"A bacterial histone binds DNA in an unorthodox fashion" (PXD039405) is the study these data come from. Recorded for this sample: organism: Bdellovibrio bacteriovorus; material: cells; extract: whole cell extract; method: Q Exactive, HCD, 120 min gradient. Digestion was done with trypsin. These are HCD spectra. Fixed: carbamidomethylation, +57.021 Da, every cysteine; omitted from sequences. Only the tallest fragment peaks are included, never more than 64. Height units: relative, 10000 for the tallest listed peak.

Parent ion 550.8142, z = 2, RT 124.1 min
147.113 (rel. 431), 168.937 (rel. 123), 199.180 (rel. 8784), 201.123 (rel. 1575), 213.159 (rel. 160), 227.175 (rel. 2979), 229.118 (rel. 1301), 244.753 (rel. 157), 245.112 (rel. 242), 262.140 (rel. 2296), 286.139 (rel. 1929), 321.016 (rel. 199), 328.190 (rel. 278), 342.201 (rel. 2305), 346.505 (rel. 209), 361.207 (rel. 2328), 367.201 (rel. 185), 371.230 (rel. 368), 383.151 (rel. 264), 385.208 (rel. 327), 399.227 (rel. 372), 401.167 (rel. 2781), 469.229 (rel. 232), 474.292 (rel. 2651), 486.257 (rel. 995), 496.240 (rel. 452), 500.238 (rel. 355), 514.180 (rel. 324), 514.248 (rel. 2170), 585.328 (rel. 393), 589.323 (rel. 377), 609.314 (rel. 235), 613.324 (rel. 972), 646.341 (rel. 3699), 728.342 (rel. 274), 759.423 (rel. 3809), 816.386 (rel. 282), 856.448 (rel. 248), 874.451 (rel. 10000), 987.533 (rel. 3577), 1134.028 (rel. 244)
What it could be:
  ILDLGDLVDK: 0.70
  ILDIGDLVDK: 0.25
Observed mass: 1099.614 Da
Peak identities for the first candidate:
874.45 y8
199.18 a2
759.42 y7
646.34 y6
987.53 y9
227.18 b2
401.17 int. DLGD
474.29 y4
361.21 y3
342.20 b3
262.14 y2
286.14 int. DLG
201.12 int. LD-CO
229.12 int. LD
147.11 y1
589.32 y5
385.21 int. GDLV
856.45 y8-H2O
245.11 y2-NH3
213.16 int. LV